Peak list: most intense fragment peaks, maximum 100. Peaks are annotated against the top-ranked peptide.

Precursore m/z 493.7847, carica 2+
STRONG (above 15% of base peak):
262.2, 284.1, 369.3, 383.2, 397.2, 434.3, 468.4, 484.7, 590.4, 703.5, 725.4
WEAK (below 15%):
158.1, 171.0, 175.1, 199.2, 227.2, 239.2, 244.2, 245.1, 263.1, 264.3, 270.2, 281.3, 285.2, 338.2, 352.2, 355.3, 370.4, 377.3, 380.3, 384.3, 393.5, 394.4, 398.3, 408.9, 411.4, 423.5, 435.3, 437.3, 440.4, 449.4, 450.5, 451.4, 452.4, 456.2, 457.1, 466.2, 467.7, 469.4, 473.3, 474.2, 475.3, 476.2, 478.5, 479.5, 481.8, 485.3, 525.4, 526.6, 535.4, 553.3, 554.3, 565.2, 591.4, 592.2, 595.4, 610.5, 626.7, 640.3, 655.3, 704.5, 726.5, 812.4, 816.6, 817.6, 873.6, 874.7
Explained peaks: y1 (175.1), y2 (262.2), y3 (377.3), y4 (434.3), y6 (590.4), y7 (703.5), y7^2 (352.2), y8 (816.6), y8^2 (408.9), y9 (873.6), b2 (171.0), b3 (284.1), b4 (397.2), b6 (553.3), b8 (725.4), y2-NH3 (245.1), y5-H2O (473.3), y5-NH3 (474.2), b6-H2O (535.4), a4 (369.3), a6 (525.4), prec-H2O^2 (484.7), b4 isotope (398.3), y4 isotope (435.3), b6 isotope (554.3), y6 isotope (591.4), y7 isotope (704.5), b8 isotope (726.5), y8 isotope (817.6), y9 isotope (874.7)
Leading candidate: IGLLVGGDSR - 99%
Modified residues: none | Theoretical neutral mass: 985.5556 Da | Intensity explained: 71%

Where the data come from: Recorded for this sample: run type: fraction series; organism: Methanosaeta and Candidatus Velamenicoccus archaeovorus (enrichment culture); material: cells; medium: methanogenic medium with limonene as carbon source; extract: 10 000 S pellet (10kS cells); fraction: gel slice 01. The digesting enzyme was trypsin. Fragmentation by CID; spectra measured on LTQ Orbitrap Velos. Fragment masses are of low resolution, good to about 0.5 m/z.